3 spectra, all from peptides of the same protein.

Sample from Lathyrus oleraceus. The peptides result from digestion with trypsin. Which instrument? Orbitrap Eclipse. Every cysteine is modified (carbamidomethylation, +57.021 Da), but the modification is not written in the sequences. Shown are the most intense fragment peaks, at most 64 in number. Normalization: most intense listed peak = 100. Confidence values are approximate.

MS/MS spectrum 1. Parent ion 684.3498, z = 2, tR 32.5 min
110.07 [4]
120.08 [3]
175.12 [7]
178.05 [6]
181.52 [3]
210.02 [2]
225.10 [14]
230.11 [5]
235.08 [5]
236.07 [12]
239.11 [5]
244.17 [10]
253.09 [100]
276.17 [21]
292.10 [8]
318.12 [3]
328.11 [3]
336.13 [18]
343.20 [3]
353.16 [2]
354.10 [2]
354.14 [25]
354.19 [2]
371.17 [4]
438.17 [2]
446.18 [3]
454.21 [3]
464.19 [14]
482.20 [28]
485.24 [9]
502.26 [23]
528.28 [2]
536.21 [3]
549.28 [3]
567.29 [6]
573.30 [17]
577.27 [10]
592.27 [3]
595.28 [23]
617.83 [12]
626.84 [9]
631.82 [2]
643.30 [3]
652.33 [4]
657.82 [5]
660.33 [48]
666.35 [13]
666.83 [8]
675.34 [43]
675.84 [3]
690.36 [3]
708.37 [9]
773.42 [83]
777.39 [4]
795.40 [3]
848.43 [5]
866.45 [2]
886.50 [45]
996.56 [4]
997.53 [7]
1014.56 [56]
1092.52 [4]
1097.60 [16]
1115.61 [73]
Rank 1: DHTQILSAPETR (99%)
Peak assignments: 110.07 immonium H, 175.12 y(1), 225.10 a(2), 230.11 int. TQ, 235.08 b(2)-H2O, 239.11 int. HT, 253.09 b(2), 276.17 y(2), 336.13 b(3)-H2O, 343.20 int. TQI, 354.14 b(3), 454.21 a(4), 464.19 b(4)-H2O, 482.20 b(4), 485.24 y(4)-NH3, 502.26 y(4), 567.29 a(5), 573.30 y(5), 577.27 b(5)-H2O, 595.28 b(5), 617.83 y(11)-H2O^2, 626.84 y(11)^2, 643.30 y(6)-NH3, 660.33 y(6), 675.34 prec-H2O^2, 675.84 prec-NH3^2, 690.36 b(6)-H2O, 708.37 b(6), 773.42 y(7), 777.39 b(7)-H2O, 795.40 b(7), 848.43 b(8)-H2O, 886.50 y(8), 997.53 y(9)-NH3, 1014.56 y(9), 1097.60 y(10)-H2O, 1115.61 y(10)

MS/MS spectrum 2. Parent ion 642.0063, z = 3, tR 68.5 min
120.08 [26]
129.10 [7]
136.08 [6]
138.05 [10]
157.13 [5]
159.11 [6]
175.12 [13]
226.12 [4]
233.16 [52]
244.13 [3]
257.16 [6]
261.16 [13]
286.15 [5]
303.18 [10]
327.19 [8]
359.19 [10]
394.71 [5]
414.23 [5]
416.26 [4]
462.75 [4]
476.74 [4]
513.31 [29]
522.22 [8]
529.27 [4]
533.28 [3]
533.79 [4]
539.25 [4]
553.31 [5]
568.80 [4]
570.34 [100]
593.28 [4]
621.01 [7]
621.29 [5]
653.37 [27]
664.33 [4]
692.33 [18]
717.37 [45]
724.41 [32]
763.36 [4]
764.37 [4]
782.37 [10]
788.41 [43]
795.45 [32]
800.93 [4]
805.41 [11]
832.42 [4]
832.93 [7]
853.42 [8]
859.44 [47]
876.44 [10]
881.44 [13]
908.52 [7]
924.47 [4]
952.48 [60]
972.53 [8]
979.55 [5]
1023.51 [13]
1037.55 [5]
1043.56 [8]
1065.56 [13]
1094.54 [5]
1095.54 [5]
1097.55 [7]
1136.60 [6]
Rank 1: FIYDKDVAIAAM(+15.99)GPIQR (99%)
Peak assignments: 120.08 immonium F, 136.08 immonium Y, 175.12 y(1), 233.16 a(2), 244.13 int. DK, 257.16 y(4)^2, 261.16 b(2), 303.18 y(2), 327.19 y(6)-CH4SO^2, 359.19 y(6)^2, 394.71 y(7)^2, 414.23 int. KDVA, 416.26 y(3), 476.74 b(8)^2, 513.31 y(4), 522.22 int. YDKD, 533.28 b(9)^2, 533.79 b(9)^2 M+1, 539.25 b(4), 553.31 y(5)-NH3, 568.80 b(10)^2, 570.34 y(5), 653.37 y(6)-CH4SO, 717.37 y(6), 724.41 y(7)-CH4SO, 764.37 b(6)-H2O, 782.37 b(6), 788.41 y(7), 795.45 y(8)-CH4SO, 832.42 y(15)^2, 832.93 y(15)^2 M+1, 859.44 y(8), 881.44 b(7), 952.48 b(8), 972.53 y(9), 1043.56 y(10), 1065.56 b(9), 1136.60 b(10)

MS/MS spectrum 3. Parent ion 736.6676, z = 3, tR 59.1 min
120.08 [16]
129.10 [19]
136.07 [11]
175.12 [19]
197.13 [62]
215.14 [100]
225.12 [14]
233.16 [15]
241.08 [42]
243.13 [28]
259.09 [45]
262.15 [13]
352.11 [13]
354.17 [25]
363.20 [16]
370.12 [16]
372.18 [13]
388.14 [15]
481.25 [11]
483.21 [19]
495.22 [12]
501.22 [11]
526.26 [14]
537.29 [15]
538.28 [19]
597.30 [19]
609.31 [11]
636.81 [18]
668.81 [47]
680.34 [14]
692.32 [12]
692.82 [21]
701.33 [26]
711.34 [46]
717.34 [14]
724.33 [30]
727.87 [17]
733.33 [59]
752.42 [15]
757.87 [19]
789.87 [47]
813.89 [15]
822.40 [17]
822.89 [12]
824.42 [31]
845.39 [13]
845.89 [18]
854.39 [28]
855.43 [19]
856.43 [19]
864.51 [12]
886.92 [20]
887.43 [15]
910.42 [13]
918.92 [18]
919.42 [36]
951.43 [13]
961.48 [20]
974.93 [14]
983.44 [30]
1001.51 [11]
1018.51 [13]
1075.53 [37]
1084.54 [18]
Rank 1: ELEEEIENM(+15.99)GGHLNAYTSR (99%)
Peak assignments: 136.07 immonium Y, 175.12 y(1), 215.14 a(2), 225.12 b(2)-H2O, 241.08 int. EE-H2O, 243.13 b(2), 259.09 int. EE, 262.15 y(2), 354.17 b(3)-H2O, 363.20 y(3), 370.12 int. EEE-H2O, 372.18 b(3), 388.14 int. EEE, 481.25 y(8)^2, 483.21 b(4)-H2O, 501.22 b(4), 526.26 y(4), 597.30 y(5), 636.81 y(12)-CH4SO^2, 668.81 y(12)^2, 701.33 y(13)-CH4SO^2, 711.34 y(6), 724.33 y(13)-H2O^2, 733.33 y(13)^2, 757.87 y(14)-CH4SO^2, 789.87 y(14)^2, 824.42 y(7), 845.39 y(15)-H2O^2, 845.89 y(15)-NH3^2, 854.39 y(15)^2, 886.92 y(16)-CH4SO^2, 918.92 y(16)^2, 919.42 y(16)^2 M+1, 951.43 y(17)-CH4SO^2, 961.48 y(8), 983.44 y(17)^2, 1018.51 y(9), 1075.53 y(10)

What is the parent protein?
mitochondrial processing peptidase (KIW84_034697, A0A9D4Y4M4, Pisum sativum).

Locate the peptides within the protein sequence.
DHTQILSAPETR (88-99), ELEEEIENMGGHLNAYTSR (159-177), FIYDKDVAIAAMGPIQR (500-516).

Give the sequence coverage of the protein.
48 of 532 residues covered (9%).